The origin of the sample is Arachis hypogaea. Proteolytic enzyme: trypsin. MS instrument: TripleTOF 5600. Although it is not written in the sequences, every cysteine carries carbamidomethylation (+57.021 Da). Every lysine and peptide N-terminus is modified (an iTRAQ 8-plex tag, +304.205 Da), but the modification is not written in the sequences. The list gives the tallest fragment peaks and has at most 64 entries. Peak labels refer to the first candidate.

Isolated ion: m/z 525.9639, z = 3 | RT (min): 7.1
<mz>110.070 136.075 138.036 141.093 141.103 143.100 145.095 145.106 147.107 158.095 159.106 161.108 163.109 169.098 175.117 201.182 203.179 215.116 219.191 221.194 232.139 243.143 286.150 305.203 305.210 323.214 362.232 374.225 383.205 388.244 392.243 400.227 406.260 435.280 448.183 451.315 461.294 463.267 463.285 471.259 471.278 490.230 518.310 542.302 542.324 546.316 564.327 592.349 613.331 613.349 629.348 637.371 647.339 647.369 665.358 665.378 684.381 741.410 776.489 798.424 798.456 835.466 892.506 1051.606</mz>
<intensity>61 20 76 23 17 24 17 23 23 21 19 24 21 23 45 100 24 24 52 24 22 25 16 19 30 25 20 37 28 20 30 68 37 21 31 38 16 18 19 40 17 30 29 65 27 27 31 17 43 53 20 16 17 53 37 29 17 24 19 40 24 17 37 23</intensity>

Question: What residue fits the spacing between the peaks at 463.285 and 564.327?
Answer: The peaks are 101.042 apart, matching threonine (T) with residue mass 101.048.

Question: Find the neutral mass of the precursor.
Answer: 1574.870 Da, calculated as (m/z − 1.00728) × 3.

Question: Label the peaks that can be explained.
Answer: 158.095 (y1-NH3), 175.117 (y1), 215.116 (y2-NH3), 232.139 (y2), 286.150 (y3-NH3), 305.210 (tag ion), 383.205 (y4-NH3), 392.243 (b1), 400.227 (y4), 435.280 (a2), 463.285 (b2), 471.259 (y5), 542.302 (y6), 546.316 (b3-H2O), 564.327 (b3), 613.349 (y7), 647.369 (b4-H2O), 665.378 (b4), 684.381 (y8), 741.410 (y9), 798.424 (y10), 835.466 (b6), 892.506 (b7)

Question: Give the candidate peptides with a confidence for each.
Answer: SATTIGGAAAAPAGR
Reliability: high, 99%

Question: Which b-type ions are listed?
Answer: b1, b2, b3, b4, b6 and b7.